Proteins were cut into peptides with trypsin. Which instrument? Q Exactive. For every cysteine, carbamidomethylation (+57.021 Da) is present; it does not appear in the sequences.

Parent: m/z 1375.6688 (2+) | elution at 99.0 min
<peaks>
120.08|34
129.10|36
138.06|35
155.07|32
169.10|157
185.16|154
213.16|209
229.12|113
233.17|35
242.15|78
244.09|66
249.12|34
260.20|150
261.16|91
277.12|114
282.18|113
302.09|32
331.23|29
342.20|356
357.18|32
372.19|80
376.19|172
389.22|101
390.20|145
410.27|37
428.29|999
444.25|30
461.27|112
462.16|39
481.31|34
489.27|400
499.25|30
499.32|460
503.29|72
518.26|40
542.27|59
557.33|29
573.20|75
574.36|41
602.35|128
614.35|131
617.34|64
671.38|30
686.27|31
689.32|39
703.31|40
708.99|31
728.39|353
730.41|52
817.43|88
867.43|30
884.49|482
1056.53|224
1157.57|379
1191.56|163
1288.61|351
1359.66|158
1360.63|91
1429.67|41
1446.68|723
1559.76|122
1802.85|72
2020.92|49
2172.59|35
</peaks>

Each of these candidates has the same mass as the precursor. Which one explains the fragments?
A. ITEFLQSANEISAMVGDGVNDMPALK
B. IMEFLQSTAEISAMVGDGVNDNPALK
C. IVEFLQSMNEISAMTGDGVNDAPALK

C, namely IVEFLQSMNEISAMTGDGVNDAPALK. In terms of matched b and y ions, the counts are 3 for A, 3 for B and 22 for C.

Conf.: very high, 99%
Ions assigned: y4 = 428.29, y15 = 1446.68, y9 = 884.49, y5 = 499.32, b4 = 489.27, y12 = 1157.57, b3 = 342.20, y7 = 728.39, y13 = 1288.61, y11 = 1056.53, b2 = 213.16, internal-VEF = 376.19, b10 = 1191.56, y14 = 1359.66, internal-AP = 169.10, a2 = 185.16, y2 = 260.20, internal-EFL = 390.20, y6 = 614.35, b5 = 602.35, y16 = 1559.76, internal-EF = 277.12, internal-PAL = 282.18, internal-VE = 229.12, a4 = 461.27, internal-FLQ = 389.22, internal-FL = 261.16, b7 = 817.43, internal-EFL-H2O = 372.19, internal-LQ = 242.15, y18 = 1802.85, internal-NE = 244.09, b6 = 730.41, y20 = 2020.92, y15-NH3 = 1429.67, a5 = 574.36, internal-EFLQ = 518.26, internal-SMNE = 462.16, y4-H2O = 410.27, y1-H2O = 129.10, internal-FL-CO = 233.17, internal-EF-CO = 249.12, immonium F = 120.08, internal-NEI = 357.18, y3 = 331.23